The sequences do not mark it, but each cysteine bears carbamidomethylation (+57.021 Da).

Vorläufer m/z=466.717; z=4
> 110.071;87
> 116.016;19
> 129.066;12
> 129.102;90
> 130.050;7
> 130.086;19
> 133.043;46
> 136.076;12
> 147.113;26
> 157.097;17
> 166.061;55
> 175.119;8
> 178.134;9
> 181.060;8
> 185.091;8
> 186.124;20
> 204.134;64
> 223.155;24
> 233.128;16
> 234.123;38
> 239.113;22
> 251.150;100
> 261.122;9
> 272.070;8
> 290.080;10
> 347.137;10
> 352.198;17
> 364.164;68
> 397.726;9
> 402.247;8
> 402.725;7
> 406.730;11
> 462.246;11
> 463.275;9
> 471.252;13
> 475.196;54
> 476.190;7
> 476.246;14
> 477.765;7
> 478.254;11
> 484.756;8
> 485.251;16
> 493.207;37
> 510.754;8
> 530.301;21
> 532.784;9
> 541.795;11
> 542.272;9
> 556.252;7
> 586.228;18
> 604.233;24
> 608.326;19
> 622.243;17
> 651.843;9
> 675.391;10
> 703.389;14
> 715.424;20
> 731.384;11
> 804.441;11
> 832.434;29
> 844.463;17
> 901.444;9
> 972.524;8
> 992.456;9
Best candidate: IHTGKRPYECEECGK (0.99)
Modifications: only the fixed ones | Formula: C77H122N24O26S2 | Monoisotopic mass: 1862.8404 Da | Intensity explained: 58% | Bond coverage: 8 of 14 | Neutral mass: 1862.839 Da
What each peak is: 147.113 (y_1); 204.134 (y_2); 364.164 (y_3); 493.207 (y_4); 586.228 (y_9++); 251.150 (b_2); 352.198 (b_3); 541.795 (b_9++); 129.102 (y_1-H2O); 130.086 (y_1-NH3); 186.124 (y_2-H2O); 347.137 (y_3-NH3); 475.196 (y_4-H2O); 532.784 (b_9-H2O++); 223.155 (a_2); 233.128 (int PY-CO); 239.113 (int HT); 261.122 (int PY); 272.070 (int EC-H2O); 290.080 (int EC); 110.071 (immonium H); 133.043 (immonium C(cam)); 136.076 (immonium Y)

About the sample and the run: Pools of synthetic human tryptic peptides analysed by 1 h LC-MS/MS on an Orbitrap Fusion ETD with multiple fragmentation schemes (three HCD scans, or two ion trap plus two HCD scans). The data were collected using HCD fragmentation. These are synthetic peptides, not a digest.